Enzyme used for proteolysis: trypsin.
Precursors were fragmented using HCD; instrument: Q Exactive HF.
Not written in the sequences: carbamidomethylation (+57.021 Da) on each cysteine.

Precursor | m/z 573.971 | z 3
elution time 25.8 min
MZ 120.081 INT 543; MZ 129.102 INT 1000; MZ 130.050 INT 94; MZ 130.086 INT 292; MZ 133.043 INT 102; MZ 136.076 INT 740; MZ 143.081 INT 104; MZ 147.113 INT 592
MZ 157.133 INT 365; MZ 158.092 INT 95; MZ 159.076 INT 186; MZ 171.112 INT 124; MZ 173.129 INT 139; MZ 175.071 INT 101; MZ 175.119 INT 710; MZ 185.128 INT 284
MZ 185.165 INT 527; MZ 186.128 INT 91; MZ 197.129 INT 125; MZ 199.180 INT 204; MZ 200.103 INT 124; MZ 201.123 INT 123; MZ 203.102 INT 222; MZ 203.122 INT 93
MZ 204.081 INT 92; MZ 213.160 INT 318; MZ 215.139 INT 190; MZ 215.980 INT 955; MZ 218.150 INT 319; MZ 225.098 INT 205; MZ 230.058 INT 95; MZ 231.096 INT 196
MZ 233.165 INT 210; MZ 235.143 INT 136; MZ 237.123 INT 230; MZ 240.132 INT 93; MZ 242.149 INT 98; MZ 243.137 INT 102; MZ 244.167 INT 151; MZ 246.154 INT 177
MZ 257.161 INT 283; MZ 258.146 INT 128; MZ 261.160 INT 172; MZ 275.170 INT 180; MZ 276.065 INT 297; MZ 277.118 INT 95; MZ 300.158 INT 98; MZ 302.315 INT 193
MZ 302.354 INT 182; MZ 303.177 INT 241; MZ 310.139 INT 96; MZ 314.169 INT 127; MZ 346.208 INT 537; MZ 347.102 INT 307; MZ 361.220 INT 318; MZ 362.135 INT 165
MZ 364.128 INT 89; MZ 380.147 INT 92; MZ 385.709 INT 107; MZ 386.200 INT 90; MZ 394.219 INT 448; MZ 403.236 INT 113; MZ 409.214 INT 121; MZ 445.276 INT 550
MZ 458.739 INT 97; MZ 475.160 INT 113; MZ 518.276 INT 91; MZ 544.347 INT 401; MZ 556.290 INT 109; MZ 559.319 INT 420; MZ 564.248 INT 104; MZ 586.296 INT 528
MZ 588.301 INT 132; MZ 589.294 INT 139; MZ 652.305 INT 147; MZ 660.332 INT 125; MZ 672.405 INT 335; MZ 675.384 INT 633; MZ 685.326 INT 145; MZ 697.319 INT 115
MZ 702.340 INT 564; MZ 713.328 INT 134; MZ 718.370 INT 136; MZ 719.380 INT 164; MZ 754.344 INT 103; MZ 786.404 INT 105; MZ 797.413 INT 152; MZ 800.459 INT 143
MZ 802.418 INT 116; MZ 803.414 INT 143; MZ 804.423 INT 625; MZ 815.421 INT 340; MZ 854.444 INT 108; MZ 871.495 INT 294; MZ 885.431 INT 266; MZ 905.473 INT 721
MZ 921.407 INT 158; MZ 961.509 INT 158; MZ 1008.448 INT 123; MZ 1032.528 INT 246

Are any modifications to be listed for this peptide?
Nope.

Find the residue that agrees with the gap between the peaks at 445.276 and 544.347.
Observed 99.071, residue mass 99.068, matched to valine (V).

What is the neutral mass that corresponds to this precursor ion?
Result 1718.891 Da; calc: (m/z − 1.00728) × 3.

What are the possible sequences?
1) KKTDDNITEMVVAQK (almost certain, 99%)

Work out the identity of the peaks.
* 147.11 = y1
* 275.17 = y2
* 346.21 = y3
* 445.28 = y4
* 544.35 = y5
* 675.38 = y6
* 804.42 = y7
* 905.47 = y8
* 129.10 = b2²⁺
* 588.30 = b5
* 702.34 = b6
* 815.42 = b7
* 458.74 = b8²⁺
* 130.09 = y1-NH3
* 257.16 = y2-H2O
* 258.15 = y2-NH3
* 171.11 = b3-NH3²⁺
* 797.41 = b7-H2O
* 362.14 = int. TEM

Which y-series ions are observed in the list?
y1, y2, y3, y4, y5, y6, y7 and y8.

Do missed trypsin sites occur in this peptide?
Yes: after K1 and K2 (2 in all).

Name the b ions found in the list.
b2, b5, b6, b7 and b8.